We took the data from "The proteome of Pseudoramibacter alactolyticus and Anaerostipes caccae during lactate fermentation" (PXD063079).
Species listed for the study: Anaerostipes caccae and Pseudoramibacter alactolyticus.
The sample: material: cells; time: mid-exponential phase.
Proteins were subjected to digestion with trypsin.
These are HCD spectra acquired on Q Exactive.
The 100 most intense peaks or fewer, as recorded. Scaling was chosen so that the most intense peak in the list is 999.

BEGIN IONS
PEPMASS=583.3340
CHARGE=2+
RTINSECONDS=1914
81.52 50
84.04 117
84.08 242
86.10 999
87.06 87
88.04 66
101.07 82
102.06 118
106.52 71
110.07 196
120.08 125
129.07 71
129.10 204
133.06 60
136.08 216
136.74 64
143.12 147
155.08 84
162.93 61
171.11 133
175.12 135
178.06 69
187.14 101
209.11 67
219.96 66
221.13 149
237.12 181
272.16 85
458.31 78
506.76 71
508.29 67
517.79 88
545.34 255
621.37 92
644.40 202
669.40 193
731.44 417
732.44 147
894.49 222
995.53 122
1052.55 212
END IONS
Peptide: IGTYSVSVLAR (firm)
Formula: C52H88N14O16; Monoisotopic mass: 1164.6503 Da; Precursor error: +2.7 ppm; Share of listed intensity explained: 56%; Cleavages seen: 8 of 10; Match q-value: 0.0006; From protein: Methylthioribose-1-phosphate isomerase (mtnA, E6MGP0); Neutral mass: 1164.653 Da; Stretches of unproven order: V8-A10
Assigned peaks: immonium L/I = 86.10, immonium Y = 136.08, a_2 = 143.12, b_2 = 171.11, y_1 = 175.12, b_3 = 272.16, y_4 = 458.31, y_10-18^2 = 517.79, y_5 = 545.34, y_6 = 644.40, y_7 = 731.44, y_7 isotope = 732.44, y_8 = 894.49, y_9 = 995.53, y_10 = 1052.55